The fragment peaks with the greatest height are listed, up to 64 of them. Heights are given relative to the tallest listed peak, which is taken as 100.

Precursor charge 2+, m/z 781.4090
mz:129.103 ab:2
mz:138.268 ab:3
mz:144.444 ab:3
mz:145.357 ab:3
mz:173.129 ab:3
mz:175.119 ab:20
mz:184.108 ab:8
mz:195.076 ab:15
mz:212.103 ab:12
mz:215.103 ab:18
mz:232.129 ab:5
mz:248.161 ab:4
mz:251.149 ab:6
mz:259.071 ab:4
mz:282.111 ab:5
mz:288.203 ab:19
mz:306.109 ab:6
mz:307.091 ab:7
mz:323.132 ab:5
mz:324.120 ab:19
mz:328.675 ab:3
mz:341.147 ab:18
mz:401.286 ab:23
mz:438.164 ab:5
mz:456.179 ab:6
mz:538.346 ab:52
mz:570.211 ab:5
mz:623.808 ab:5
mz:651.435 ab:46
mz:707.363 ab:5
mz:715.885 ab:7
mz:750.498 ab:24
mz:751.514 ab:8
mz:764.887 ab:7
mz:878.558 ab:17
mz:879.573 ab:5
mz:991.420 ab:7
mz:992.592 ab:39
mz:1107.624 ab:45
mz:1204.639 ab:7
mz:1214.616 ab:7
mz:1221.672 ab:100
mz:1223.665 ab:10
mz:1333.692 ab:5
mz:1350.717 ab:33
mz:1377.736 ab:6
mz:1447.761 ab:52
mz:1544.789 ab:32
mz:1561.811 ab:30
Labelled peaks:
y1: 175.119
a2: 184.108
b2-NH3: 195.076
b2: 212.103
internal LH: 251.149
y2: 288.203
b3-H2O: 323.132
b3-NH3: 324.120
b3: 341.147
y3: 401.286
b4-NH3: 438.164
y4: 538.346
b5: 570.211
y5: 651.435
y6: 750.498
y7: 878.558
y8: 992.592
y9: 1107.624
y10-NH3: 1204.639
y10: 1221.672
y11-NH3: 1333.692
y11: 1350.717
y12: 1447.761
precursor: 1561.811
Ranking: {"NPENDNQVLHILR": "99%"}
Modifications: none | Chemical formula: C66H108N22O22 | Intensity explained: 78% | Cleavages seen: 12 of 12 | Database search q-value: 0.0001 | Order not shown by the fragments: none

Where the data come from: The study's record names Spodoptera frugiperda and Trichoplusia ni. Conditions of this sample: strain: High Five; material: cells; extract: tryptic peptides, high pH reversed-phase prefractionated; method: MaxQuant Andromeda peak list, HCD FTMS. Proteins were cut into peptides with trypsin. Fragments with a clear isotope pattern were recalculated as singly charged ions.